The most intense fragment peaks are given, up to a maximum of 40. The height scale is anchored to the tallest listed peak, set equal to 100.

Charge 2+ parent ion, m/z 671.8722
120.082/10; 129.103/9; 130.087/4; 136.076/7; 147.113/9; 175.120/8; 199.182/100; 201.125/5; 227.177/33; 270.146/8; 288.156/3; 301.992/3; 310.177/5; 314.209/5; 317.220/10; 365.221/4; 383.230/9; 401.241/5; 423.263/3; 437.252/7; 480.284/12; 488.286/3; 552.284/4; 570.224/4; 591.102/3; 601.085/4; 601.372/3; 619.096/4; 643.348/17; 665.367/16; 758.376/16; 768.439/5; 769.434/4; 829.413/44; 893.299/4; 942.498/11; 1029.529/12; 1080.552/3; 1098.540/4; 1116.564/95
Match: LISSIADYYGIK (99%)
Modifications: none; Molecular formula: C63H99N13O19; Monoisotopic mass: 1341.7180 Da; Protein match: Probable methyltransferase-like protein 25 (METTL25, Q8N6Q8); Measured neutral mass: 1341.730 Da
Peak identities: y1+ 147.113 | y3+ 317.220 | y4+ 480.284 | y5+ 643.348 | y6+ 758.376 | y7+ 829.413 | y8+ 942.498 | y9+ 1029.529 | y10+ 1116.564 | b2+ 227.177 | b3+ 314.209 | b4+ 401.241 | y1-H2O+ 129.103 | y1-NH3+ 130.087 | b4-H2O+ 383.230 | a2+ 199.182 | IS internal 201.125 | ISS-H2O internal 270.146 | ISS internal 288.156 | Y immonium 136.076

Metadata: Organism of origin: Homo sapiens. Fragmentation was carried out by HCD.